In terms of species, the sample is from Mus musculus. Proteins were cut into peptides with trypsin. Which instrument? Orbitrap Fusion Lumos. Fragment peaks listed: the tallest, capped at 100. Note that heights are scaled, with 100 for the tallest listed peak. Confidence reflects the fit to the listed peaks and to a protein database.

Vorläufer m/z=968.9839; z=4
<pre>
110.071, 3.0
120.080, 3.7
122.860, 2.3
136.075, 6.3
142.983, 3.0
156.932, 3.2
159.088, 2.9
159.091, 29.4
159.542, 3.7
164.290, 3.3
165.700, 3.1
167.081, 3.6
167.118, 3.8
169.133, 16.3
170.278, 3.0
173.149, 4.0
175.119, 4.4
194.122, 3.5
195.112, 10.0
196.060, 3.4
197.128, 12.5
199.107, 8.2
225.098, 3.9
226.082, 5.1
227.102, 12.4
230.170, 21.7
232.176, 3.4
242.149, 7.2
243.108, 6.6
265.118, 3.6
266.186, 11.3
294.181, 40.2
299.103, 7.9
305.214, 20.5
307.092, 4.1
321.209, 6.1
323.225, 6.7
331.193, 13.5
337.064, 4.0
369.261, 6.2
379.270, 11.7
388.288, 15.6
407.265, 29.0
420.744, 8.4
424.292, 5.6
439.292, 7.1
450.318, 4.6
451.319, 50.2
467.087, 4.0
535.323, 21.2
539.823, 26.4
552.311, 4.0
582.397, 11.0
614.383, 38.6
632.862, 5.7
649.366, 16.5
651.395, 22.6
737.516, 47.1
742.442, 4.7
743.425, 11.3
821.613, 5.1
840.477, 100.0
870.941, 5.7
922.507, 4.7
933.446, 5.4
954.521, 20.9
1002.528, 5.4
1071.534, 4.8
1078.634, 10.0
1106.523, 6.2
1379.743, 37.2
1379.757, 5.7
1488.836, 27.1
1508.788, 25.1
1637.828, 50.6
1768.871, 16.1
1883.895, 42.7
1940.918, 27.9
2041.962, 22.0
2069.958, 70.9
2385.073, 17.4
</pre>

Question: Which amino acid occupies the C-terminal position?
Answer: Lysine (K)

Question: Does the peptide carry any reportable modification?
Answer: Yes. Modification entry: a TMTpro tag on the N-terminus, a TMTpro tag on K1 and a TMTpro tag on K24.

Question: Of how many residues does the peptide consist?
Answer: Its length is 24 residues.

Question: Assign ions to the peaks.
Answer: 451.32 (y1 +K(+304.21)), 614.38 (y2 +Y), 743.43 (y3 +E), 840.48 (y4 +P), 420.74 (y4(2+)), 954.52 (y5 +N), 1488.84 (y10), 737.52 (b1 +(+304.21)-K(+304.21)), 369.26 (b1(2+)), 1078.63 (b4 +PED), 539.82 (b4(2+)), 632.86 (b5(2+) +W), 1379.74 (b6 +D), 1508.79 (b7 +E), 1637.83 (b8 +E), 1768.87 (b9 +M), 1883.90 (b10 +D), 1940.92 (b11 +G), 2069.96 (b12 +E), 2385.07 (b14 +WE), 933.45 (b10-H2O(2+)), 2041.96 (a12), 167.12 (PP-CO internal), 169.13 (PV-CO internal), 195.11 (PP internal), 197.13 (PV internal), 199.11 (PE-CO internal), 227.10 (PE internal), 242.15 (IQ internal), 243.11 (QN internal), 294.18 (PPV internal), 407.27 (PPVI internal), 535.32 (PPVIQ internal), 552.31 (PVIQN internal), 649.37 (PPVIQN internal), 136.08 (imm(Y)), 159.09 (imm(W)), 305.21 (cleaved tag)

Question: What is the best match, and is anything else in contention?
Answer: (+304.21)-K(+304.21)PEDWDEEMDGEWEPPVIQNPEYK(+304.21) (99%)

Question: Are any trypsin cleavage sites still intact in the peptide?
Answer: No, none.

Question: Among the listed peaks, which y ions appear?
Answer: y1, y2, y3, y4, y5 and y10.